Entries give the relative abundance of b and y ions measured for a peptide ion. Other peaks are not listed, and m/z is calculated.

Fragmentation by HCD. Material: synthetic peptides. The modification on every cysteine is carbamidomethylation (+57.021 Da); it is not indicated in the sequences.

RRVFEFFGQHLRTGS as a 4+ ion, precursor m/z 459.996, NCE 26
106.050 9 y1
163.071 2 y2
267.156 1 y5 2+
335.685 46 y6 2+
344.698 7 b5 2+
399.714 2 y7 2+
418.232 12 b6 2+
420.220 26 y4
428.225 6 y8 2+
435.560 32 b10 3+
473.254 7 b11 3+
491.767 12 b7 2+
501.759 11 y9 2+
520.277 43 b8 2+
525.288 6 b12 3+
533.304 67 y5
575.294 12 y10 2+
577.978 12 b14 3+
584.307 100 b9 2+
639.815 15 y11 2+
652.836 9 b10 2+
670.363 25 y6

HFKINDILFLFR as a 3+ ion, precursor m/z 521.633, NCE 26
175.119 5 y1
285.135 4 b2
291.674 4 y4 2+
320.682 4 b5 2+
322.187 10 y2
348.216 4 y5 2+
378.195 40 b6 2+
413.230 3 b3
434.737 52 b7 2+
435.271 22 y3
491.279 19 b8 2+
526.314 4 b4
564.814 5 b9 2+
582.340 95 y4
621.356 2 b10 2+
639.882 2 y10 2+
640.357 7 b5
695.424 100 y5
713.416 10 y11 2+
755.383 12 b6
808.508 10 y6
868.468 13 b7
923.535 5 y7
981.552 4 b8

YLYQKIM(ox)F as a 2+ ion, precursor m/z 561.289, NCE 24
166.086 4 y1
277.155 40 b2
313.122 6 y2
423.215 15 y6 2+
426.206 3 y3
440.218 4 b3
478.749 5 b7 2+
479.757 6 y7 2+
554.301 11 y4
568.277 3 b4
682.359 18 y5
696.372 2 b5
809.456 5 b6
845.423 100 y6
956.491 4 b7
958.507 9 y7